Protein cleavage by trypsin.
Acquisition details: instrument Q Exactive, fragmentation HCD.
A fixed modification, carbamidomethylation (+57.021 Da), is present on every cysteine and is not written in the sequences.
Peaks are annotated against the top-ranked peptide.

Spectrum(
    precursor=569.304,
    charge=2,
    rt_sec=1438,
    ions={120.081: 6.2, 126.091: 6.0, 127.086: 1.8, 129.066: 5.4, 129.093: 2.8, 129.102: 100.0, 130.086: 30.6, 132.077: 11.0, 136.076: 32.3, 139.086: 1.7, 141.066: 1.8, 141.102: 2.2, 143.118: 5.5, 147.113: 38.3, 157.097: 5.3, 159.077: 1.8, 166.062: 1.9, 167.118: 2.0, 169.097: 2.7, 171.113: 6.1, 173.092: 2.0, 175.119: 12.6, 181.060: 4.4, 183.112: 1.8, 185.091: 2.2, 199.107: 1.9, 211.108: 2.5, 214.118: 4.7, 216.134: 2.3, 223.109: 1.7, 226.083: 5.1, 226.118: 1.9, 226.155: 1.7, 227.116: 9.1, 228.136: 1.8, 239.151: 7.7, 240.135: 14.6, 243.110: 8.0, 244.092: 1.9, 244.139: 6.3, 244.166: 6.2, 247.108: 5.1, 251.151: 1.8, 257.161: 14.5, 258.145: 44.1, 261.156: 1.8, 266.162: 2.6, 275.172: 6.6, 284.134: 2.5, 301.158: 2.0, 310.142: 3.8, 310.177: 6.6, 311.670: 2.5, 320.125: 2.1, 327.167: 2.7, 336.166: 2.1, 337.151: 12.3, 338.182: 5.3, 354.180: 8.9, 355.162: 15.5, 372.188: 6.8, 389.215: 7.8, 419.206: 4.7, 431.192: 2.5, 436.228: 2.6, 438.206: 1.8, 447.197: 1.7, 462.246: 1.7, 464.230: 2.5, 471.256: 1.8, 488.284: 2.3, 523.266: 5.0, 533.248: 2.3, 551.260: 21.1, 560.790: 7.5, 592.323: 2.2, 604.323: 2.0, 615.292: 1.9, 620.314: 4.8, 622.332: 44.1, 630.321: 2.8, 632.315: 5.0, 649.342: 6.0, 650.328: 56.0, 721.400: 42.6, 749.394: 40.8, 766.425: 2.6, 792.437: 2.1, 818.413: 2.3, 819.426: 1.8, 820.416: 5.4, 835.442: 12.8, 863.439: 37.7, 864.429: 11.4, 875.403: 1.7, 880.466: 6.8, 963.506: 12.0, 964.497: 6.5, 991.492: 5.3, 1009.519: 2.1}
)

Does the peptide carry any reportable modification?
No, nothing to report.

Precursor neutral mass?
M = (m/z − 1.00728) × 2 = 1136.593 Da.

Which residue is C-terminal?
Lysine, K.

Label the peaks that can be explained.
129.102: y1-H2O
650.328: b6
258.145: y2-NH3
622.332: a6
721.400: a7
749.394: b7
147.113: y1
863.439: b8
136.076: immonium Y
130.086: y1-NH3
551.260: b5
257.161: y2-H2O
835.442: a8
963.506: a9
227.116: b2-NH3
243.110: internal NQ
389.215: y3
560.790: p-NH3 2+
372.188: y3-NH3
275.172: y2
244.139: b2
820.416: y7-NH3
991.492: b9
632.315: b6-H2O
523.266: a5
214.118: internal VN
436.228: a4
464.230: b4
284.134: b3-NH3
488.284: y4
533.248: b5-H2O
301.158: b3
471.256: y4-NH3
447.197: b4-NH3

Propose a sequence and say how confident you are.
  SRGYSVVNQK	99%

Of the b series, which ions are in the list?
b2, b3, b4, b5, b6, b7, b8 and b9.